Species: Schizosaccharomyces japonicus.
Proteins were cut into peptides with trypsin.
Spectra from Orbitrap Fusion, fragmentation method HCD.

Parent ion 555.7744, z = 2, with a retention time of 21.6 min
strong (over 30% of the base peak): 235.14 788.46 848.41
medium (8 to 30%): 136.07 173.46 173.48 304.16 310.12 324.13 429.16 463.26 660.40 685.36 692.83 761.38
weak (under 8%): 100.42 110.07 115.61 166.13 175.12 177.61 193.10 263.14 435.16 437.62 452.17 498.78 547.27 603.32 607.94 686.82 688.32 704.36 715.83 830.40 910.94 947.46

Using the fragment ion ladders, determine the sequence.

The uncharged mass of the precursor at m/z 555.7744 (2+) is 1109.534 Da.

From the C-terminus, the y series, with water plus one proton (19.018) as its origin:
y1 175.12: +156.10 = R
y2 304.16: +129.04 = E
y(n) 603.32: +299.16 = a gap that could be L/I + W
y(n) 704.36: +101.04 = T
y(n) 761.38: +57.02 = G
y(n) 848.41: +87.03 = S
y(n) 947.46: +99.05 = V
Whole peptide (MH+) minus the last y ion: 163.08 = Y

Reading, N- to C-terminus: YVSGT[gap 299.16]ER (unresolved stretches are given as masses).

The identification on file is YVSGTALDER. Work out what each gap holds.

299.16 = ALD (calculated 299.148)
Whole peptide: calculated 1109.535 Da, measured 1109.534.

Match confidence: confident, 99%
Fragment ions: 175.12 is y1 | 304.16 is y2 | 603.32 is y5 | 704.36 is y6 | 761.38 is y7 | 848.41 is y8 | 947.46 is y9 | 263.14 is b2 | 830.40 is y8-H2O | 235.14 is a2 | 547.27 is parent-NH3 2+ | 136.07 is imm. Y